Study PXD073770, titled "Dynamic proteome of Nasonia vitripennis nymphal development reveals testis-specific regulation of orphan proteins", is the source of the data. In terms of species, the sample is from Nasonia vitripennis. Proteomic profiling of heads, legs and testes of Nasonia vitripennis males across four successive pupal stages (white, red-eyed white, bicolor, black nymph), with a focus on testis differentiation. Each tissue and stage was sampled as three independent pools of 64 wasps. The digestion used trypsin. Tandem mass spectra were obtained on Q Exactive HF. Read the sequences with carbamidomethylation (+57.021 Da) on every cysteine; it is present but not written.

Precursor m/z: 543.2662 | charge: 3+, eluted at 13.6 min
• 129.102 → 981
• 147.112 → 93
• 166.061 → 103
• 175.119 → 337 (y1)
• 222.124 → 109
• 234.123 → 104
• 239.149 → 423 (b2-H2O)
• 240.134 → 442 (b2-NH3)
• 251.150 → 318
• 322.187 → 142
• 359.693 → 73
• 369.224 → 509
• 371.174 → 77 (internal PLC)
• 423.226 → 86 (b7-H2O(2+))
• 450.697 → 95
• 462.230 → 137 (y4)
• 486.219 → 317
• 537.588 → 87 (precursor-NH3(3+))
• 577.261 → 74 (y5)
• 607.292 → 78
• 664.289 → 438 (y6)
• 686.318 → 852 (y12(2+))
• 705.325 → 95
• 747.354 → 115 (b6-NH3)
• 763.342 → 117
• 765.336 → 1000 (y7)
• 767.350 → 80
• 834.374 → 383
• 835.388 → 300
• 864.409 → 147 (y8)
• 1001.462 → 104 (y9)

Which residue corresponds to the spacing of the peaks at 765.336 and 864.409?
The difference is 99.073, which corresponds to valine (V), residue mass 99.068.

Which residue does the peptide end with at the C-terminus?
Arginine, R.

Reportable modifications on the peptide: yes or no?
Negative.

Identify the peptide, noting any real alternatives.
1. QKPLCHVTSDETGR [secure, 99%]